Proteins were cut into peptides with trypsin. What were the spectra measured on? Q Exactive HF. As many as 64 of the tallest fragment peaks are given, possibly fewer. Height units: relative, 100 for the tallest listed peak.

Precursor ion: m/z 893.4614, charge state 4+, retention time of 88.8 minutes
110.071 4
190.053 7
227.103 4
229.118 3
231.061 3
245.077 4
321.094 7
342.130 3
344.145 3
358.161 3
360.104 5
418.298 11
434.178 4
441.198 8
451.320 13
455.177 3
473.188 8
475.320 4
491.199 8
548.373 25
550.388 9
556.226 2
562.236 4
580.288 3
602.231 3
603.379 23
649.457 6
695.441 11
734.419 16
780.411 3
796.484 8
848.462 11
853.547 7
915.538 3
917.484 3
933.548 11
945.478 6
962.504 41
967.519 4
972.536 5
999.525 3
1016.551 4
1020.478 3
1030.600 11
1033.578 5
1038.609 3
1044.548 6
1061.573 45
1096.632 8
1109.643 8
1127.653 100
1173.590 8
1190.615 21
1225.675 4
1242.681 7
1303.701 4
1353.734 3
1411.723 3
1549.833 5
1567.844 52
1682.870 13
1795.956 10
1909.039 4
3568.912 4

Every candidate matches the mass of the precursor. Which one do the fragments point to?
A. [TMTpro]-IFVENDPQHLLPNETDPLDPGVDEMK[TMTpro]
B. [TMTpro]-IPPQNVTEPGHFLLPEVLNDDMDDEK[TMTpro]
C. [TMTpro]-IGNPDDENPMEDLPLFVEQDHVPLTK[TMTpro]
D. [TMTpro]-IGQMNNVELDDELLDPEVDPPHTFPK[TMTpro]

D; [TMTpro]-IGQMNNVELDDELLDPEVDPPHTFPK[TMTpro].

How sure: 0.99
Assigned peaks:
- 1127.653: y7
- 1567.844: y11
- 1061.573: b7
- 962.504: b6
- 548.373: y2
- 603.379: b3
- 1190.615: b8
- 734.419: b4
- 1682.870: y12
- 451.320: y1
- 1030.600: y6
- 933.548: y5
- 848.462: b5
- 695.441: y3
- 418.298: b1
- 1795.956: y13
- 441.198: int DPEV
- 1173.590: b8-NH3
- 796.484: y4
- 473.188: int ELDD
- 1109.643: y7-H2O
- 1242.681: y8
- 945.478: b6-NH3
- 1044.548: b7-NH3
- 360.104: int DDE
- 1549.833: y11-H2O
- 1033.578: a7
- 110.071: imm. H
- 227.103: int PE
- 245.077: int DE
- 1303.701: b9
- 475.320: b2
- 1909.039: y14
- 580.288: int PPHTF
- 915.538: y5-H2O
- 344.145: int LDD
- 229.118: int VE
- 342.130: int DPE
- 231.061: int DD
- 358.161: int ELD